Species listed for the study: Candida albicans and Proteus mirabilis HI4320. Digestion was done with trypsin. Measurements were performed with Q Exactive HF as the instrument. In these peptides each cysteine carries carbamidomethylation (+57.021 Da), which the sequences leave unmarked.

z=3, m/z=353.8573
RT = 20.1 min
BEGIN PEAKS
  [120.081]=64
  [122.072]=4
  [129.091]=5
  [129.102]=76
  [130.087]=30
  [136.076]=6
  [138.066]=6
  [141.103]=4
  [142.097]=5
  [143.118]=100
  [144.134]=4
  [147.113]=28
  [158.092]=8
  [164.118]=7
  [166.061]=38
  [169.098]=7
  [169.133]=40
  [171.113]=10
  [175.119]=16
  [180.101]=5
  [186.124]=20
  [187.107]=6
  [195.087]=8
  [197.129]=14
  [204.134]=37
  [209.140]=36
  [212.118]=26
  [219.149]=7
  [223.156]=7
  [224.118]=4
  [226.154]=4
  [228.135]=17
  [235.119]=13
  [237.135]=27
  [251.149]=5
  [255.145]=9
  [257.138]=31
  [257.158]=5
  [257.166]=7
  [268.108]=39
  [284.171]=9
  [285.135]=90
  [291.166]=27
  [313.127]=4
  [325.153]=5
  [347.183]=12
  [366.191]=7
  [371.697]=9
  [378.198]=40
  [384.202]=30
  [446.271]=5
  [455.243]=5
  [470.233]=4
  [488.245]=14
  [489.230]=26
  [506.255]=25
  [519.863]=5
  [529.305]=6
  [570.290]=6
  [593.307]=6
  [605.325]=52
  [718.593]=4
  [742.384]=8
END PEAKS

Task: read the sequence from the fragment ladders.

The neutral mass is 1058.550 Da for the 3+ precursor at m/z 353.8573.

y fragments, read from the C-terminus, starting with one water and one proton (19.018):
y1 147.113: +128.095 = K
y2 204.134: +57.021 = G
y3 291.166: +87.032 = S
y4 378.198: +87.032 = S
y5 506.255: +128.057 = Q
y6 605.325: +99.070 = V
y7 742.384: +137.059 = H
Taking the last y ion from MH+ leaves 317.17 = unidentified residues

Starting from a proton (1.007), the b series reads from the N-terminus:
b2 171.113: +170.106 = a gap (could be A + V, or G + L/I, in either order)
b4 455.243: +284.130 = a gap (could be F + H, in either order)

The complement of y 742.384 lies 147.07 from b 171.113: F

So far the sequence reads (170.106 Da)FHVQSSGK, with masses in place of the unread parts.

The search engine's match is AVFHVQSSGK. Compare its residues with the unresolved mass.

Gap 170.106 -> AV (170.106)
The peptide's calculated mass is 1058.551 Da.

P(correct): 99%
Peak assignments: 147.113 is y1 | 204.134 is y2 | 291.166 is y3 | 378.198 is y4 | 506.255 is y5 | 605.325 is y6 | 742.384 is y7 | 371.697 is y7^2 | 171.113 is b2 | 455.243 is b4 | 129.102 is y1-H2O | 130.087 is y1-NH3 | 186.124 is y2-H2O | 187.107 is y2-NH3 | 488.245 is y5-H2O | 489.230 is y5-NH3 | 143.118 is a2 | 209.140 is int HV-CO | 228.135 is int VQ | 237.135 is int HV | 257.138 is int FH-CO | 285.135 is int FH | 384.202 is int VFH | 120.081 is imm F